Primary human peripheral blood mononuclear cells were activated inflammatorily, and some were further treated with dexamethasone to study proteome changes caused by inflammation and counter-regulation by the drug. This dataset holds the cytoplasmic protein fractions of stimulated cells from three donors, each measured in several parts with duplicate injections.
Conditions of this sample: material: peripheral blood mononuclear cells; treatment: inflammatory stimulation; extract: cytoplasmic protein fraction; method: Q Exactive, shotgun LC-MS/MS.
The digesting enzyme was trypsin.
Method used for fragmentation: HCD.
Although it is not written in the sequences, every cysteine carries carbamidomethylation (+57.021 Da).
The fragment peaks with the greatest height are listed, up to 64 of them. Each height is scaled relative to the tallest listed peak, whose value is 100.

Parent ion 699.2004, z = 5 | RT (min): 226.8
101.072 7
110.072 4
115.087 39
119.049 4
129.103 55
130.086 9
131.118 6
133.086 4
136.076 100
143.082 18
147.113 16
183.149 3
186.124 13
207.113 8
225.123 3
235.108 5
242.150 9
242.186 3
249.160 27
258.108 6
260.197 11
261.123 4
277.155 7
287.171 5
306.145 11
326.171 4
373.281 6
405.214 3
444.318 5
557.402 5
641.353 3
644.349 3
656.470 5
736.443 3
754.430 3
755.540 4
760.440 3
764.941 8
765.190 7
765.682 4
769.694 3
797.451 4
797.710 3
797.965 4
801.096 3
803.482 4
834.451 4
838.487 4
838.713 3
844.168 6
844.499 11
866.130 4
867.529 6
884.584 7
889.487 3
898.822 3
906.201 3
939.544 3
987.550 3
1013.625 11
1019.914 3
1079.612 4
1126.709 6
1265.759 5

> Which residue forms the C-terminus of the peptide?
K = lysine.

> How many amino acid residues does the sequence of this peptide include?
Number of residues: 32.

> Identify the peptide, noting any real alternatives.
AAYLQETGKPLDETLKKALTGHLEEVVLALLK
Match confidence: 0.99
Runners-up: -

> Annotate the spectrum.
101.072 → immonium Q
110.072 → immonium H
115.087 → a2
129.103 → y1-H2O
130.086 → y1-NH3
136.076 → immonium Y
143.082 → b2
147.113 → y1
186.124 → int GK
207.113 → int AY-CO
235.108 → int AY
242.150 → int LQ
242.186 → y2-H2O
249.160 → int YL-CO
258.108 → int QE
260.197 → y2
277.155 → int YL
287.171 → int TGK
306.145 → b3
326.171 → int PLD
373.281 → y3
405.214 → int YLQ
444.318 → y4
557.402 → y5
656.470 → y6
755.540 → y7
803.482 → y15^2
844.168 → y23^3
844.499 → y23^3 M+1
867.529 → y16^2
884.584 → y8
1013.625 → y9
1126.709 → y10

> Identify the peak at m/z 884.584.
The annotation at m/z 884.584 is y8, which stands for the last 8 residues (EVVLALLK), charge 1+.

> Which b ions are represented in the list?
b2 and b3.

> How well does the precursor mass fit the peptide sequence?
Expected m/z 699.2003; deviation +0.2 ppm.